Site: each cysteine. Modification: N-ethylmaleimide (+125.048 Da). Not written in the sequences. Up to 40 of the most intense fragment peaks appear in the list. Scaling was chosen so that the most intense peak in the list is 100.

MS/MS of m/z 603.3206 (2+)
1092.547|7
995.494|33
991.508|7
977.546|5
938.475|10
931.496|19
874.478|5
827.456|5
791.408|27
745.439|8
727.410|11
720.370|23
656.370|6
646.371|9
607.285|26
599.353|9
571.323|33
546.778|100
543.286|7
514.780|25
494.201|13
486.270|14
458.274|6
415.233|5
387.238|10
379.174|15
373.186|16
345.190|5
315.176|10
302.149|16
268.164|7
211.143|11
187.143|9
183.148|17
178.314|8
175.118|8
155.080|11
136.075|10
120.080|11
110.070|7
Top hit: LPGFALLDGM(+15.99)R
Confidence: 99%
Competing matches: none
Mods: oxidation on M10 | Error: -0.6 ppm | Intensity explained: 88% | Backbone bonds with an ion: 9 of 10
What each peak is: 120.080 is immonium F; 155.080 is internal PG; 175.118 is y1+; 183.148 is a2+; 211.143 is b2+; 268.164 is b3+; 302.149 is internal PGF; 315.176 is y3-CH4SO+; 373.186 is internal PGFA; 379.174 is y3+; 387.238 is a4+; 415.233 is b4+; 458.274 is a5+; 486.270 is b5+; 494.201 is y4+; 514.780 is y10-CH4SO++; 543.286 is y5-CH4SO+; 546.778 is y10++; 571.323 is p-CH4SO++; 599.353 is b6+; 607.285 is y5+; 656.370 is y6-CH4SO+; 720.370 is y6+; 727.410 is y7-CH4SO+; 791.408 is y7+; 827.456 is b8+; 874.478 is y8-CH4SO+; 931.496 is y9-CH4SO+; 938.475 is y8+; 995.494 is y9+; 1092.547 is y10+

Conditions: The study covers Yarrowia lipolytica and Rhodotorula toruloides. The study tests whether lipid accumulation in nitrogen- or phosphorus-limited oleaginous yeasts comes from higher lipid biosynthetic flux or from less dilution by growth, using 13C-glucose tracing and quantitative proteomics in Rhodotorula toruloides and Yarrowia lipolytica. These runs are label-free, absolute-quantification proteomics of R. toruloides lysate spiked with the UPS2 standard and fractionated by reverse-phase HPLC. Sample conditions: strain: IFO0880; material: cells; method: label-free data-dependent acquisition, Orbitrap Fusion Lumos. Protein digestion was performed with trypsin. The fragments were produced by HCD.